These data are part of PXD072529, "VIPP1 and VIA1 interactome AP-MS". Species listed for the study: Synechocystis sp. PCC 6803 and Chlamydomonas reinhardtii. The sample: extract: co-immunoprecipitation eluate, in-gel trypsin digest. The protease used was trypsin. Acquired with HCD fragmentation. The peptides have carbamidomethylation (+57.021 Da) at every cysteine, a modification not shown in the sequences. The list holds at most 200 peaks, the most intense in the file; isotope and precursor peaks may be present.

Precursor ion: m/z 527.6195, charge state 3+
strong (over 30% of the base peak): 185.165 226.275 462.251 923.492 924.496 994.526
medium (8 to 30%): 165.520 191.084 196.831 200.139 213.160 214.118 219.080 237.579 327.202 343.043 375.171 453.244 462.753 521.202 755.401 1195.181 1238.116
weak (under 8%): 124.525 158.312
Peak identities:
  185.165 a(2)
  191.084 internal M[Oxidation]A-CO
  213.160 b(2)
  214.118 internal VN
  219.080 internal M[Oxidation]A
  327.202 b(3)
  375.171 internal NLM[Oxidation]
  453.244 y(9)-H2O^2
  462.251 y(9)^2
  462.753 y(9)^2 iso1
  755.401 b(7)
  923.492 y(9)
  924.496 y(9) iso1
  994.526 y(10)
Suggested sequence: LVNLM[Oxidation]APASEHAALK, probability 90%
PTMs: oxidation on M5; Molecular formula: C69H117N19O21S; Precursor error: -1.6 ppm; Intensity explained: 65%; Bond coverage: 5 of 14; Residues whose order the peaks leave open: L1-V2, L4-M5, A8-K15